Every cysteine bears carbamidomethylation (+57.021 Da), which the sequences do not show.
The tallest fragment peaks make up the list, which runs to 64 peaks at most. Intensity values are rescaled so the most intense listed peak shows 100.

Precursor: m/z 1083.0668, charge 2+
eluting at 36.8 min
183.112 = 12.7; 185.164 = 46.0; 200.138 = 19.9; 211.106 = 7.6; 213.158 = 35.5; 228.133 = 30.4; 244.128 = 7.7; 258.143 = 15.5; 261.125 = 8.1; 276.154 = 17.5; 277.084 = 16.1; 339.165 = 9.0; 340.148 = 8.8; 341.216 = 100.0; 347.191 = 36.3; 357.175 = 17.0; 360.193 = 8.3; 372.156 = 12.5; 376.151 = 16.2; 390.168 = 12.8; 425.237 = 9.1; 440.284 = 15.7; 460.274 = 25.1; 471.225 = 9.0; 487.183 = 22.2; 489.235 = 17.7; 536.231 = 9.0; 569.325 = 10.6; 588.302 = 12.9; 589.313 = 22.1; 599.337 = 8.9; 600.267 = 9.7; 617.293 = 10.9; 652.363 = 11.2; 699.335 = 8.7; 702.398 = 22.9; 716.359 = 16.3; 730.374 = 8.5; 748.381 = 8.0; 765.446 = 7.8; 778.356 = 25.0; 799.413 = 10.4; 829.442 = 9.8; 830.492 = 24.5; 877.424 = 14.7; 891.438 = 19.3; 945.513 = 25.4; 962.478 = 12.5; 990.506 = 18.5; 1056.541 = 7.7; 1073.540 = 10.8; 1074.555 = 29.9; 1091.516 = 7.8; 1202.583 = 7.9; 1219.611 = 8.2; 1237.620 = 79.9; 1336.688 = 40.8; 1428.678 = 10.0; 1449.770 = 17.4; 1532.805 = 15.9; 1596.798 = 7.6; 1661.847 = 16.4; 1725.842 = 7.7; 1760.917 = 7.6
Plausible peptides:
- LVQVEM[+15.9949]LVYEDKLEIAEK - 99%
Formula: C97H161N21O32S; Calculated monoisotopic mass: 2164.1337 Da; Share of listed intensity explained: 77%; Bond coverage: 15 of 17; Organism: Flavobacterium johnsoniae; Precursor neutral mass: 2164.119 Da
Peak labels:
183.112 = 12.7 <unknown>; 185.164 = 46.0 <a2>; 200.138 = 19.9 <int(VQ-CO)>; 211.106 = 7.6 <unknown>; 213.158 = 35.5 <b2>; 228.133 = 30.4 <int(VQ)>; 244.128 = 7.7 <int(DK)>; 258.143 = 15.5 <y2-H2O>; 261.125 = 8.1 <int(M[+15.9949]L)>; 276.154 = 17.5 <y2>; 277.084 = 16.1 <int(EM[+15.9949])>; 339.165 = 9.0 <int(QVE-H2O)>; 340.148 = 8.8 <unknown>; 341.216 = 100.0 <b3>; 347.191 = 36.3 <y3>; 357.175 = 17.0 <int(QVE)>; 360.193 = 8.3 <int(M[+15.9949]LV)>; 372.156 = 12.5 <int(EM[+15.9949]L-H2O)>; 376.151 = 16.2 <int(VEM[+15.9949])>; 390.168 = 12.8 <int(EM[+15.9949]L)>; 425.237 = 9.1 <unknown>; 440.284 = 15.7 <b4>; 460.274 = 25.1 <y4>; 471.225 = 9.0 <unknown>; 487.183 = 22.2 <unknown>; 489.235 = 17.7 <int(VEM[+15.9949]L)>; 536.231 = 9.0 <int(YEDK)>; 569.325 = 10.6 <b5>; 588.302 = 12.9 <unknown>; 589.313 = 22.1 <y5>; 599.337 = 8.9 <unknown>; 600.267 = 9.7 <unknown>; 617.293 = 10.9 <unknown>; 652.363 = 11.2 <b6-CH4SO>; 699.335 = 8.7 <b6-NH3>; 702.398 = 22.9 <y6>; 716.359 = 16.3 <b6>; 730.374 = 8.5 <unknown>; 748.381 = 8.0 <unknown>; 765.446 = 7.8 <b7-CH4SO>; 778.356 = 25.0 <unknown>; 799.413 = 10.4 <unknown>; 829.442 = 9.8 <b7>; 830.492 = 24.5 <y7>; 877.424 = 14.7 <unknown>; 891.438 = 19.3 <unknown>; 945.513 = 25.4 <y8>; 962.478 = 12.5 <unknown>; 990.506 = 18.5 <unknown>; 1056.541 = 7.7 <y9-H2O>; 1073.540 = 10.8 <unknown>; 1074.555 = 29.9 <y9>; 1091.516 = 7.8 <unknown>; 1202.583 = 7.9 <unknown>; 1219.611 = 8.2 <y10-H2O>; 1237.620 = 79.9 <y10>; 1336.688 = 40.8 <y11>; 1428.678 = 10.0 <unknown>; 1449.770 = 17.4 <y12>; 1532.805 = 15.9 <y13-CH4SO>; 1596.798 = 7.6 <y13>; 1661.847 = 16.4 <y14-CH4SO>; 1725.842 = 7.7 <y14>; 1760.917 = 7.6 <y15-CH4SO>

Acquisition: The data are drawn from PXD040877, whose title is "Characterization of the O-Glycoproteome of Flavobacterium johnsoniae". The analysed material came from Flavobacterium johnsoniae UW101. Sample conditions: strain: UW101; material: soluble fraction; extract: SDS-PAGE gel bands, trypsin digest. The protease here was trypsin. Instrument | Orbitrap Fusion Lumos.